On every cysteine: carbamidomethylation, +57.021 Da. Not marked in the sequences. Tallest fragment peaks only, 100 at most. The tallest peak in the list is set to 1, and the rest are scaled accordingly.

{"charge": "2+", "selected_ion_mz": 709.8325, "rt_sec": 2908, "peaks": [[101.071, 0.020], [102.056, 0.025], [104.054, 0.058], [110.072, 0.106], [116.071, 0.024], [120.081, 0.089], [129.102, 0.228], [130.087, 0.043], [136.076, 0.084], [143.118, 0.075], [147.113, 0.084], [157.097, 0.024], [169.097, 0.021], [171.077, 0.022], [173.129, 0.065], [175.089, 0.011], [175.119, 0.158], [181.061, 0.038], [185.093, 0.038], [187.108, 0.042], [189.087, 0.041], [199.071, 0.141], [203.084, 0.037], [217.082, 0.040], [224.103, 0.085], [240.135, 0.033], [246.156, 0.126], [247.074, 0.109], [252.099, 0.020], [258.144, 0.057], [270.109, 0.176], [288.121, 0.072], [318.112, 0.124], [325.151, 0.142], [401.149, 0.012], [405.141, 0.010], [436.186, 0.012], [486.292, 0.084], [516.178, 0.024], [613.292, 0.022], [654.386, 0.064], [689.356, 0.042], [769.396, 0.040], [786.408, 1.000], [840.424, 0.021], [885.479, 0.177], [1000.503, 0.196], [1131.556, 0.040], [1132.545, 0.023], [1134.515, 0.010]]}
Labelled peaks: y1 +R (175.119), y2 +A (246.156), y6 (689.356), y7 +P (786.408), y8 +V (885.479), y9 +D (1000.503), b2 +ES (217.082), b3 +A (288.121), b2-H2O (199.071), b3-H2O (270.109), b4-H2O (401.149), b5-H2O (516.178), a1 (102.056), a2 (189.087), PS-CO internal (157.097), AM-CO internal (175.089), PS internal (185.093), AM internal (203.084), MD internal (247.074), AMD internal (318.112), SAMD internal (405.141), immonium M (104.054)
Rank 1: ESAMDVPSNLEAR - confident
PTMs: none | Chemical formula: C57H95N17O23S | Monoisotopic mass: 1417.6507 Da | Explained intensity: 62% | Observed mass: 1417.650 Da | Residues the ladder does not order: E1-S2, S8-E11

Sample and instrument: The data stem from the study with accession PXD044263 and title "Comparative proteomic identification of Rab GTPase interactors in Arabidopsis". Organism(s): Arabidopsis thaliana. Proteins were subjected to digestion with trypsin. The instrument used was Q Exactive.